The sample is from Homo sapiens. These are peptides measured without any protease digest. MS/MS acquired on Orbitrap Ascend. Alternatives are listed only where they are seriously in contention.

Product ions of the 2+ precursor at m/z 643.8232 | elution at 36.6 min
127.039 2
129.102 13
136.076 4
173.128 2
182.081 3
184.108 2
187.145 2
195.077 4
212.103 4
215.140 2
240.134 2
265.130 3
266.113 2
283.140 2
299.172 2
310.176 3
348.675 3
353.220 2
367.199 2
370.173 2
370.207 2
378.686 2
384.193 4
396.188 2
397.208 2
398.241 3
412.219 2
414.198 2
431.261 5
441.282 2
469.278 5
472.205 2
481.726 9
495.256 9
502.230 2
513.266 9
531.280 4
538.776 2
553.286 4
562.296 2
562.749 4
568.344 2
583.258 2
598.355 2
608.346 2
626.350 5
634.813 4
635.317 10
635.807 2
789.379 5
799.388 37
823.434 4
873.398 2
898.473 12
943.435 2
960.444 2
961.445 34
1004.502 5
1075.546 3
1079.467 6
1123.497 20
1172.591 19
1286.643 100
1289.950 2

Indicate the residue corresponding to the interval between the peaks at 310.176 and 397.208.
Observed difference: 87.032. Matching residue: serine (S). Residue mass: 87.032.

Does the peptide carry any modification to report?
No, none to report.

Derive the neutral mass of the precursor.
1285.632 Da = 2 × (m/z − 1.00728).

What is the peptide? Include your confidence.
NPASKFSSASKY
Confidence in the match: 0.99
Not ruled out: -

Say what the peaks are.
prec 1286.643
y11 1172.591
y9 1004.502
y7 789.379
b2 212.103
b2-NH3 195.077
immonium Y 136.076
b11(2+) 553.286
prec-H2O(2+) 634.813
y10 1075.546
y1 182.081
b3-H2O 265.130
y2 310.176
b3-NH3 266.113
y3 397.208
b3 283.140
a2 184.108
b10-NH3 960.444
b4 370.173

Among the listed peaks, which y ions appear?
y1, y2, y3, y7, y9, y10 and y11.